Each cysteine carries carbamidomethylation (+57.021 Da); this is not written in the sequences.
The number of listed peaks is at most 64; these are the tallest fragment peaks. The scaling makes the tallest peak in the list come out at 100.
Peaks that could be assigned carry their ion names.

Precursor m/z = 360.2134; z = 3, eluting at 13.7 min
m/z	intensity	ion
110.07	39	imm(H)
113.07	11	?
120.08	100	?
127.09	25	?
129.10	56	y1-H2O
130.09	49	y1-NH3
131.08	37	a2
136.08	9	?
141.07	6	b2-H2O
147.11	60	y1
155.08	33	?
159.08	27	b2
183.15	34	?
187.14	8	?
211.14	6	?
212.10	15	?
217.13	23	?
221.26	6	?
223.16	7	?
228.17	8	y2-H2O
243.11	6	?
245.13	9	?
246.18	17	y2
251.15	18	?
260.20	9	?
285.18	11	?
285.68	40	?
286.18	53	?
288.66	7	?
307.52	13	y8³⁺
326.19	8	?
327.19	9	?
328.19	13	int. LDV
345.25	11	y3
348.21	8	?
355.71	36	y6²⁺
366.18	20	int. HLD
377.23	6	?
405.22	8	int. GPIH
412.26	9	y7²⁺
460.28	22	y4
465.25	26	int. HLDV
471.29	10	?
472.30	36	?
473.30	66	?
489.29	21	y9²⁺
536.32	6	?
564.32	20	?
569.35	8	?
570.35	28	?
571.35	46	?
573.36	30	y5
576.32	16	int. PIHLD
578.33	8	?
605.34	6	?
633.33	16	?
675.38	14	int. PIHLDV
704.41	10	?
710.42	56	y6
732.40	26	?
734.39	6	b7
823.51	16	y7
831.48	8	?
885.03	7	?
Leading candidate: TGPIHLDVVK [firm]
Matched intensity: 45%
Cleavages seen: 9 of 9
From protein: Histidine biosynthesis trifunctional protein (HIS4, P00815)
Species: Saccharomyces cerevisiae
Observed mass: 1077.618 Da
Termini: one end was not made by the enzyme

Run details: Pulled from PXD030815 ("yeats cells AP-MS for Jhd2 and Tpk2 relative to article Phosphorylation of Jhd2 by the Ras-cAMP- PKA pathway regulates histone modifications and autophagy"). This sample is of Saccharomyces cerevisiae origin. Recorded for this sample: material: affinity-purified protein complexes from cell lysate; medium: YPD rich medium; time: grown to OD600 1.0; extract: anti-FLAG or IgG bead affinity purification, on-bead trypsin digest. Protein cleavage by trypsin. The peptide ions were fragmented by HCD; the mass spectrometer was Q Exactive HF.